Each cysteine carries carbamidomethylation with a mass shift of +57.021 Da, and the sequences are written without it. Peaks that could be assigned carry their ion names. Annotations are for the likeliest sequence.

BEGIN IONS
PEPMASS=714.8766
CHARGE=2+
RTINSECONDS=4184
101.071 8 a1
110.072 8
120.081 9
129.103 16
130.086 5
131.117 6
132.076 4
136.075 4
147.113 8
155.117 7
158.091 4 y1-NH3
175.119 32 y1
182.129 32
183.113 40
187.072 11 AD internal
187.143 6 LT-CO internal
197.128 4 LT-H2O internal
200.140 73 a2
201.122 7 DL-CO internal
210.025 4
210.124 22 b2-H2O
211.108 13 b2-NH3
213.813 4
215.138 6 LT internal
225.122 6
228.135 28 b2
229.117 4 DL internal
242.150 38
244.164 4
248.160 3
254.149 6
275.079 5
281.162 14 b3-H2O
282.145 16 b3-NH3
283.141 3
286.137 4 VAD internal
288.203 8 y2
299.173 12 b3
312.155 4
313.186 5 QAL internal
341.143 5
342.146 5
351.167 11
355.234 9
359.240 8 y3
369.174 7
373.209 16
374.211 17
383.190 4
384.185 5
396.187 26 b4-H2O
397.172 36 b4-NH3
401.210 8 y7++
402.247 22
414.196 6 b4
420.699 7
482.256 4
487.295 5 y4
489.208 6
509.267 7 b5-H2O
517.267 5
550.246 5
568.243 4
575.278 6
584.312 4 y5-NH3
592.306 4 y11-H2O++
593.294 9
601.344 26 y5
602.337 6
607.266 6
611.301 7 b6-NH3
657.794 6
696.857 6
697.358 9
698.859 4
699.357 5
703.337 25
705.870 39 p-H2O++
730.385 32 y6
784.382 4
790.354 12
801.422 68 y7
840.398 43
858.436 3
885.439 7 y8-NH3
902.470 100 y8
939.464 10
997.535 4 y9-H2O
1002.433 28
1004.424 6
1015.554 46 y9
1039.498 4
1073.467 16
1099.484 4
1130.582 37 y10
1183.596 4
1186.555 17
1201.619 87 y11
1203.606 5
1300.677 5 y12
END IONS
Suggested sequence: QVADLTAENQALR (almost certain, 99%)
Molecular formula: C59H101N19O22
Calculated monoisotopic mass: 1427.7369 Da
Precursor error: +1.3 ppm
Cleavages seen: 12 of 12
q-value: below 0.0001
From protein: Paramyosin (DPMN_112278, A0A9D4QQI0)
Measured neutral mass: 1427.739 Da
Apparently also in the isolation window: IQIAPDSNGMPER [z=2] - b2 242.150, b3 355.234, y7 790.354, y9 1002.433, y10 1073.467, y11 1186.555

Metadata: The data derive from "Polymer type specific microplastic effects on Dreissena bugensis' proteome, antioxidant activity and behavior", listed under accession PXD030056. Sample origin: Dreissena rostriformis bugensis. The sample: material: digestive gland. Protease for the digest: trypsin. Instrument of acquisition: Q Exactive HF-X.